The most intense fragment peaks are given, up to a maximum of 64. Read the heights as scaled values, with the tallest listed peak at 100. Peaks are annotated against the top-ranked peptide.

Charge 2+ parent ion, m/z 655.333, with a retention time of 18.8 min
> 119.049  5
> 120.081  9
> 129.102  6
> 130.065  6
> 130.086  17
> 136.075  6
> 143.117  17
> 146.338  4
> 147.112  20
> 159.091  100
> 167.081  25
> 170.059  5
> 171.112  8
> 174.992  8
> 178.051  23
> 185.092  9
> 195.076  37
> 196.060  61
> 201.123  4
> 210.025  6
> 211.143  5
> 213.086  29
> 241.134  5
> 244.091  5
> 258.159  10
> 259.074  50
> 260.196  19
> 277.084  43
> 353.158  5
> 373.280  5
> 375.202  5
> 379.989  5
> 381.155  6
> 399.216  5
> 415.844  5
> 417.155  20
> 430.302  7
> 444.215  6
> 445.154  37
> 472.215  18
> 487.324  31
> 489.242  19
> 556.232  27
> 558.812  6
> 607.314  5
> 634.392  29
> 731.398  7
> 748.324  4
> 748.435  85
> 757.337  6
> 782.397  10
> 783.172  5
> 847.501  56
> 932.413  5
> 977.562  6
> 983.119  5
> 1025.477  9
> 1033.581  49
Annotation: 120.081 [imm F], 129.102 [y1-H2O], 130.086 [y1-NH3], 143.117 [GL-CO internal], 147.112 [y1], 159.091 [imm W], 171.112 [GL internal], 213.086 [b2-CH4SO], 259.074 [b2-H2O], 260.196 [y2], 277.084 [b2], 373.280 [y3], 375.202 [FGGL internal], 430.302 [y4], 445.154 [b3-H2O], 487.324 [y5], 634.392 [y6], 748.435 [y7], 847.501 [y8], 1033.581 [y9]
Proposed peptide: EM[Oxidation]WVNFGGLIK (99%)
Mods: oxidation on M2
Monoisotopic mass: 1308.6536 Da
Intensity explained: 60%
Cleavages seen: 9 of 10
Protein: Autophagy-related protein 27 (DDB_G0292610, Q54CZ8)
Residues: 224-234
Protein's organism: Dictyostelium discoideum
Precursor neutral mass: 1308.651 Da

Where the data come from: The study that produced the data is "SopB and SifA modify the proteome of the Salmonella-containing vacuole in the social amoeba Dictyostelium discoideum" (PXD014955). Species in the dataset: Dictyostelium discoideum and Salmonella enterica subsp. enterica serovar Typhimurium str. 14028S. The protein sample was treated with trypsin for digestion. How were the spectra acquired? On Q Exactive, using HCD.